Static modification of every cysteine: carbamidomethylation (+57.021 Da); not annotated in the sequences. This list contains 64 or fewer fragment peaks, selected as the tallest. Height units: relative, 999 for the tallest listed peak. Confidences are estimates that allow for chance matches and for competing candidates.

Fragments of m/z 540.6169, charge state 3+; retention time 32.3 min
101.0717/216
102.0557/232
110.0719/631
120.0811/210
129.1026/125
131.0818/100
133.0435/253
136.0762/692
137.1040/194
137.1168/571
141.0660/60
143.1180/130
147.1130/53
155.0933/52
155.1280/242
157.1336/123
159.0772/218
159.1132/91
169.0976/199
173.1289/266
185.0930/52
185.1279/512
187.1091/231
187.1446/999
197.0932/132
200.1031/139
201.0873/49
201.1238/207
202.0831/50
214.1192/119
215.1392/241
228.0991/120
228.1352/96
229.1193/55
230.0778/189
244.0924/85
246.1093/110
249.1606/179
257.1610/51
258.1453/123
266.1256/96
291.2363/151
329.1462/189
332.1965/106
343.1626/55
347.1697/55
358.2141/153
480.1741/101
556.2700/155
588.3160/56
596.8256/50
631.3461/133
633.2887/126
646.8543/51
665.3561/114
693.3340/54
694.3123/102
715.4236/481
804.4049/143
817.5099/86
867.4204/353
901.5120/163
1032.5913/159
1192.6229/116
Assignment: VNDVCTNGQDLIK[+8.0142]K[+8.0142] 0.65; anything else 0.35
Annotation:
Imm-Q: 101.0717
Imm-C(cam): 133.0435
y1-H2O: 137.1168
y1: 155.1280
b2-NH3: 197.0932
b2: 214.1192
y2: 291.2363
b3: 329.1462
y10-NH3++: 588.3160
y10++: 596.8256
y7: 817.5099
y9: 1032.5913
y10: 1192.6229

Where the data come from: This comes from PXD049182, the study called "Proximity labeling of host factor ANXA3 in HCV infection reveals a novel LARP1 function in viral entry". Sample conditions: organism: Homo sapiens; hepatitis C virus; strain: Huh7.5; material: cell lysate streptavidin pull-down; extract: biotinylated proteins, streptavidin enrichment, in-gel trypsin digest. The proteins were cleaved with trypsin. Acquired on Q Exactive with HCD.